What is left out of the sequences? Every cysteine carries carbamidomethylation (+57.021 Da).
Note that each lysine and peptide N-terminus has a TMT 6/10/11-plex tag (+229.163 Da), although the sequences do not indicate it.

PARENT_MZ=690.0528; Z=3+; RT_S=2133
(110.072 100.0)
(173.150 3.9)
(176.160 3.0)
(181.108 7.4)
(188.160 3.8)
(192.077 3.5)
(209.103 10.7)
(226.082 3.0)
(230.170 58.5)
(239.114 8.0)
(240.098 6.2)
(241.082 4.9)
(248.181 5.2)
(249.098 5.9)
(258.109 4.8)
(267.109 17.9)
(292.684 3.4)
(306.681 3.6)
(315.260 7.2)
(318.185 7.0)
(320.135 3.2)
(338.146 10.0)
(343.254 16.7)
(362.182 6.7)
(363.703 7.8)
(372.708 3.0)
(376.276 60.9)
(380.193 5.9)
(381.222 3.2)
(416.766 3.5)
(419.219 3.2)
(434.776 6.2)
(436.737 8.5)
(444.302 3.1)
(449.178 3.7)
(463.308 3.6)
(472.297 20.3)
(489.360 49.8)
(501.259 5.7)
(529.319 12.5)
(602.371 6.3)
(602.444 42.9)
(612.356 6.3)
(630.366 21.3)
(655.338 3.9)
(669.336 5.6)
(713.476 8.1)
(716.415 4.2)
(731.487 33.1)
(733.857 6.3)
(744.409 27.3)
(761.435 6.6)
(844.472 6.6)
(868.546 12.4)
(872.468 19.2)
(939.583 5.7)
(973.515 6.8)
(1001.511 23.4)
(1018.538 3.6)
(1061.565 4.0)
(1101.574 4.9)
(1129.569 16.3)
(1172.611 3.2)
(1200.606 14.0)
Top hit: LEGTNQEQAHEIIK (very high, 99%)
Chemical formula: C84[13C]8H152N22[15N]2O29 | Precursor error: -0.0 ppm | Cleavages seen: 13 of 13 | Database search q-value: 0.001 | Organism: Plasmodium falciparum | Neutral mass: 2067.137 Da
Fragment ions:
110.072 imm(H)
376.276 y1
230.170 whole tag
489.360 y2
602.444 y3
731.487 y4
744.409 b5
1001.511 b7
630.366 b4
472.297 b2
872.468 b6
267.109 int(HE)
343.254 b1
1129.569 b8
1200.606 b9
529.319 b3
868.546 y5
209.103 int(AH)
338.146 int(AHE)
713.476 y4-H2O
239.114 int(HE-CO)
181.108 int(AH-CO)
315.260 a1
973.515 a7
362.182 int(HEI-H2O)
844.472 a6
602.371 a4
612.356 b4-H2O
733.857 b11²⁺
240.098 int(QE-H2O)
434.776 y5²⁺
249.098 int(HE-H2O)
380.193 int(HEI)
939.583 y6
669.336 b10²⁺
1101.574 a8
258.109 int(QE)
716.415 a5
1172.611 a9
320.135 int(AHE-H2O)
444.302 a2

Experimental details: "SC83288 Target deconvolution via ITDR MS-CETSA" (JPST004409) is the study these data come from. organism=Plasmodium falciparum. Experimental condition: run type: fraction series; material: live cells; treatment: SC83288 dose series and vehicle (DMSO); thermal challenge temperature: 37 °C; TMT channels: 10-point SC83288 concentration range and DMSO; fraction: 8. Cleaved with trypsin. Instrument = Q Exactive; fragmentation = HCD.